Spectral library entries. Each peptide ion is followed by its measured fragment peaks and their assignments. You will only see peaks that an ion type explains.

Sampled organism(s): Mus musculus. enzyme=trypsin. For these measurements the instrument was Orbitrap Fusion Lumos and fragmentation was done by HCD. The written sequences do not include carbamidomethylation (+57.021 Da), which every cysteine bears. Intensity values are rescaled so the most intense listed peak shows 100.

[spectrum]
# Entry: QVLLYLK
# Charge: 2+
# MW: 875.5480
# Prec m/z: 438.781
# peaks
101.071 → 21 [a1]
129.102 → 78 [y1-H2O]
130.086 → 59 [y1-NH3]
136.076 → 69 [immonium Y]
147.113 → 100 [y1]
200.139 → 66 [a2]
210.123 → 26 [b2-H2O]
228.133 → 13 [b2]
260.197 → 57 [y2]
323.206 → 28 [b3-H2O]
324.189 → 21 [b3-NH3]
390.237 → 29 [int LLY]
423.258 → 77 [y3]
429.775 → 78 [precursor-H2O^2+]
436.291 → 49 [b4-H2O]
536.344 → 68 [y4]
649.427 → 62 [y5]
ID confidence: 99%